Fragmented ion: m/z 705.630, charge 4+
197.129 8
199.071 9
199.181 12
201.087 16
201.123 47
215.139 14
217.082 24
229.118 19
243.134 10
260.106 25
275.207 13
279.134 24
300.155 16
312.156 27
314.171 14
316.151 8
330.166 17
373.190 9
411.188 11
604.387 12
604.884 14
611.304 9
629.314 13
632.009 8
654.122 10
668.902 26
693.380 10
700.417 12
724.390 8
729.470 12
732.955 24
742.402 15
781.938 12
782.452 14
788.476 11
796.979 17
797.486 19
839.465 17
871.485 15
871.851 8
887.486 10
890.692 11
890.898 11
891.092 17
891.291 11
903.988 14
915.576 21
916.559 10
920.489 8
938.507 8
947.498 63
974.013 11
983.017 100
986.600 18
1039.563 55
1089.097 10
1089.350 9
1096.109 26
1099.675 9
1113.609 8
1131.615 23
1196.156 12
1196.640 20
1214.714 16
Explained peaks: 275.207: y2 +KK, 729.470: y6, 915.576: y8 +SV, 986.600: y9 +A, 1099.675: y10 +L, 1214.714: y11 +D, 700.417: y13^2 +GK, 781.938: y14^2 +Y, 839.465: y15^2 +D, 903.988: y16^2 +E, 947.498: y17^2 +S, 632.009: y17^3, 983.017: y18^2 +A, 1039.563: y19^2 +L, 693.380: y19^3, 1096.109: y20^2 +L, 1131.615: y21^2 +A, 1196.156: y22^2 +E, 201.123: b2 +LS, 330.166: b3 +E, 629.314: b6 +VEA, 742.402: b7 +L, 938.507: y17-H2O^2, 974.013: y18-H2O^2, 312.156: b3-H2O, 611.304: b6-H2O, 724.390: b7-H2O, 199.071: internal SE-H2O, 201.087: internal EA, 217.082: internal SE, 229.118: internal EV, 300.155: internal VEA, 314.171: internal EAL, 316.151: internal SEV
Likeliest peptide: LSEVEALLASEDYGKDLASVNNLLKK
Posterior probability: 0.99
Other contenders: none
PTMs: none | Chemical formula: C124H207N31O43 | Cleavages seen: 18 of 25 | Protein's organism: Homo sapiens | Neutral mass: 2818.491 Da | Order not fixed by the main ion series: L1-S2, G14-K15, S19-V20, N21-L24

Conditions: This one is from Homo sapiens. Sample details: material: lung tissue; clinical group: lung adenocarcinoma tumor; method: nanoLC-MS/MS, Q Exactive Plus, data-dependent, label-free. These are HCD spectra.